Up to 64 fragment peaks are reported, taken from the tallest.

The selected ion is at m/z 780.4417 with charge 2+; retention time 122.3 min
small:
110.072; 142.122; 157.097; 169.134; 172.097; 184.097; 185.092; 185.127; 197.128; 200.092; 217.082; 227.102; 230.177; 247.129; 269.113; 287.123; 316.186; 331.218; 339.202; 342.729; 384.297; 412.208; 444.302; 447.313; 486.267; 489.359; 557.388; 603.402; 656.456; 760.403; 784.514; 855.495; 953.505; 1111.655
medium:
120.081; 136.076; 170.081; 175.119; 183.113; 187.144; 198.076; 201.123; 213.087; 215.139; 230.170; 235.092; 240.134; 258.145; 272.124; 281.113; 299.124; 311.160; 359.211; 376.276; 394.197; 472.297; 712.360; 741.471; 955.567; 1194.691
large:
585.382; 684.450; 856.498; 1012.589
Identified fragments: 157.097: int(VG); 183.113: int(VT-H2O); 187.144: int(TI-CO); 197.128: int(TI-H2O); 201.123: int(VT); 215.139: int(TI); 217.082: y2-H2O; 230.170: cleaved tag; 235.092: y2; 240.134: int(GVT-H2O); 258.145: int(GVT); 272.124: int(VGD); 316.186: int(TIT); 331.218: a1; 359.211: b1; 444.302: a2; 472.297: b2; 557.388: a3; 585.382: b3; 656.456: a4; 684.450: b4; 741.471: b5; 856.498: b6; 955.567: b7; 1012.589: b8; 1111.655: b9; 1194.691: b10-H2O
Match: (tmt)-EILVGDVGVTITD [0.99]
Share of listed intensity explained: 70%; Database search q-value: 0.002; Source protein: Destrin (DSTN, P60981); Location: 54-66; Organism: Homo sapiens; Precursor neutral mass: 1558.869 Da; Peptide ends: one end was not made by the enzyme

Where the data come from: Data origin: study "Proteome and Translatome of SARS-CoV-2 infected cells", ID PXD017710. Organism of origin: Homo sapiens. Sample conditions: run type: fraction series; material: cells; fraction: 2. The digest was prepared with trypsin. These are HCD spectra acquired on Q Exactive HF.